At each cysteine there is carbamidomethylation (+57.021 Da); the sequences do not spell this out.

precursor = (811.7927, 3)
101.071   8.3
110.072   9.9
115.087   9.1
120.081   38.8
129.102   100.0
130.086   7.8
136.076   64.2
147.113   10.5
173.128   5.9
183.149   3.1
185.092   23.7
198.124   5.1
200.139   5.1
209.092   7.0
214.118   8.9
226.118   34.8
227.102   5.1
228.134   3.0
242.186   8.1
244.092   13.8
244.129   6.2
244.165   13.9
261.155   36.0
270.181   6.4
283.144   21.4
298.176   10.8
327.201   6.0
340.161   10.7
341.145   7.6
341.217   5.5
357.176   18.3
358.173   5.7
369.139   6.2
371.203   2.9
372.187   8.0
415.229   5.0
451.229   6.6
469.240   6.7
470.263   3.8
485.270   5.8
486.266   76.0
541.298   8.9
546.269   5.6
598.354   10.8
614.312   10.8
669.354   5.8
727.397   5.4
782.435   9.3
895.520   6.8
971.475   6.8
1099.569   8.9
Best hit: [+42.0106]-AALKDQLIVNLLKEEQVPQNK (0.99)
Modified residues: acetylation on the N-terminus
Elemental formula: C108H185N29O34
Monoisotopic mass: 2432.3639 Da
Mass error: -3.1 ppm
Matched intensity: 55%
Backbone bonds with an ion: 11 of 20
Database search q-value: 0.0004
Precursor neutral mass: 2432.356 Da
Peak assignments:
147.113 → y1+ +K
261.155 → y2+ +N
486.266 → y4+ +PQ
971.475 → y8+
1099.569 → y9+ +K
185.092 → b2+ +[+42.0106]-AA
298.176 → b3+ +L
541.298 → b5+ +KD
669.354 → b6+ +Q
782.435 → b7+ +L
895.520 → b8+ +I
129.102 → y1-H2O+
130.086 → y1-NH3+
244.129 → y2-NH3+
371.203 → y3-H2O+
372.187 → y3-NH3+
469.240 → y4-NH3+
270.181 → a3+
327.201 → int(IVN)
340.161 → int(PQN)
341.217 → int(NLL)
357.176 → int(DQL)
470.263 → int(DQLI)
485.270 → int(LKDQ)
101.071 → imm. Q

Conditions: The sample was taken from Rattus norvegicus. Scent marks, urine or clitoral gland extracts diluted in 25 mM ammonium bicarbonate, in-solution trypsin digestion; nanoLC C18 (50 cm) 3-40% acetonitrile gradient, Q Exactive or Q Exactive HF, DDA top-10 HCD, label-free quantification. Sample details: method: nanoLC-MS/MS, data-dependent acquisition, label-free. Digest: trypsin.